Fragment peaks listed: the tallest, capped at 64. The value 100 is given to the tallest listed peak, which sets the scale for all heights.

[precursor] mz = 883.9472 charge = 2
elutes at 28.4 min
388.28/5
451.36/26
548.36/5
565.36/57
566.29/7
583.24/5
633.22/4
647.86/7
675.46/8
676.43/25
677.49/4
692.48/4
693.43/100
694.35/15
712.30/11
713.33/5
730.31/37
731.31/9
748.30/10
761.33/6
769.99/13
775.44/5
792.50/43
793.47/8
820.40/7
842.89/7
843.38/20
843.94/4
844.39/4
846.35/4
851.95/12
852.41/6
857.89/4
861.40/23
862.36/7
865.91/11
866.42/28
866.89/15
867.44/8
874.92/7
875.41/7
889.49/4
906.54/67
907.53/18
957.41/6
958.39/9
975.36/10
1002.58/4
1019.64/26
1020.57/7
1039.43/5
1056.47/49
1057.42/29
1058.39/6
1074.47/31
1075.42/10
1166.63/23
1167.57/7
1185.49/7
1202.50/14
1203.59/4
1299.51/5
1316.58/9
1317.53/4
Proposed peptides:
  EVDEQM(ox)LNVQNK(tmtpro) [99%]
Modified residues: oxidation on M6 and a TMTpro tag on K12 | Formula: C67[13C]7H124N18[15N]2O27S | Monoisotopic mass: 1765.8841 Da | Explained intensity: 81% | Cleavages seen: 10 of 11 | Observed mass: 1765.880 Da
Peak annotations:
388.28/5 = none
451.36/26 = y1
548.36/5 = y2-NH3
565.36/57 = y2
566.29/7 = y2 M+1
583.24/5 = b5-H2O
633.22/4 = none
647.86/7 = y8 2+
675.46/8 = y3-H2O
676.43/25 = y3-NH3
677.49/4 = y3-NH3 M+1
692.48/4 = none
693.43/100 = y3
694.35/15 = y3 M+1
712.30/11 = y9 2+
713.33/5 = none
730.31/37 = b6-H2O
731.31/9 = b6-H2O M+1
748.30/10 = b6
761.33/6 = none
769.99/13 = y10 2+
775.44/5 = y4-NH3
792.50/43 = y4
793.47/8 = y4 M+1
820.40/7 = none
842.89/7 = none
843.38/20 = b7-H2O
843.94/4 = none
844.39/4 = none
846.35/4 = none
851.95/12 = none
852.41/6 = none
857.89/4 = none
861.40/23 = b7
862.36/7 = b7 M+1
865.91/11 = none
866.42/28 = none
866.89/15 = none
867.44/8 = none
874.92/7 = parent-H2O 2+
875.41/7 = none
889.49/4 = y5-NH3
906.54/67 = y5
907.53/18 = y5 M+1
957.41/6 = b8-H2O
958.39/9 = b8-NH3
975.36/10 = b8
1002.58/4 = y6-NH3
1019.64/26 = y6
1020.57/7 = y6 M+1
1039.43/5 = none
1056.47/49 = b9-H2O
1057.42/29 = none
1058.39/6 = none
1074.47/31 = b9
1075.42/10 = b9 M+1
1166.63/23 = y7
1167.57/7 = y7 M+1
1185.49/7 = b10-NH3
1202.50/14 = b10
1203.59/4 = b10 M+1
1299.51/5 = b11-NH3
1316.58/9 = b11
1317.53/4 = b11 M+1

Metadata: This sample is of Homo sapiens origin. Experimental condition: strain: Ramos; material: cells; extract: streptavidin enrichment of probe-labelled proteins (protein-directed ABPP); method: TMT multiplex, MS3, Orbitrap; multiplexed conditions: DMSO or competitors FWG-1A, FWG-1B, FWG-2A, FWG-2B (50 µM, 3 h) followed by alkyne probes FWG-3A, FWG-3B, FWG-4A, FWG-4B (10 µM, 1 h); fraction: 06. The protease used was trypsin. These are CID spectra. Fragment m/z values are accurate only to about 0.5.